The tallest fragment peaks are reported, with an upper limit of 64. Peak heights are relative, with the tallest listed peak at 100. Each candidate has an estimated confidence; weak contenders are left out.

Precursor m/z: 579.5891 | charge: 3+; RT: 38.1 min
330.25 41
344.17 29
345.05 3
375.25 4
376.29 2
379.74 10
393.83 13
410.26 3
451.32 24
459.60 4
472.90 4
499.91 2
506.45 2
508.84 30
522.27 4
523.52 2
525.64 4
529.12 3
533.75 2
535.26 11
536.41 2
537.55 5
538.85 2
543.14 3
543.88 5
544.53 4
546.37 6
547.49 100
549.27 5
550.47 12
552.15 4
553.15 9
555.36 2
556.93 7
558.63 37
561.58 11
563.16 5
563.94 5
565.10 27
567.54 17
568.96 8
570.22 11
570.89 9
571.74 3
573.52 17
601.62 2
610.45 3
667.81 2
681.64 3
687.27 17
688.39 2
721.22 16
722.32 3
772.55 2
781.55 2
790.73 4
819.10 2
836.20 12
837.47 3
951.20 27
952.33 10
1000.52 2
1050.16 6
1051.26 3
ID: [+229.1629]-C[+57.0215]C[+57.0215]HVDDWC[+57.0215]LSR (secure, 99%)
Formula: C68[13C]4H110N21[15N]O22S3
Calculated monoisotopic mass: 1735.7432 Da
Error: +1.3 ppm
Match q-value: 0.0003
From protein: Distal membrane-arm assembly complex protein 2 (DMAC2, Q9NW81)
Protein's organism: Homo sapiens
Order not shown by the fragments: C1-H3, L9-R11
Assigned peaks: 375.25 is y3, 535.26 is y4, 721.22 is y5, 836.20 is y6, 951.20 is y7, 525.64 is y8 2+, 687.27 is b3, 344.17 is b3 2+, 393.83 is b4 2+, 451.32 is b5 2+, 508.84 is b6 2+, 522.27 is a2, 573.52 is precursor-H2O 3+, 536.41 is y4 iso1, 688.39 is b3 iso1, 722.32 is y5 iso1, 952.33 is y7 iso1

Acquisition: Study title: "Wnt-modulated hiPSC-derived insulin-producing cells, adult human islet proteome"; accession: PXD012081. Species sampled: Homo sapiens. The sample: run type: fraction series; material: hiPSC-derived pancreatic endocrine cells and adult pancreatic islets (mixed in TMT pool); extract: basic pH reversed-phase peptide fraction. For digestion, trypsin was used. Precursors were fragmented using CID; instrument: Orbitrap Fusion. The fragment scans are low resolution (about ±0.5 m/z).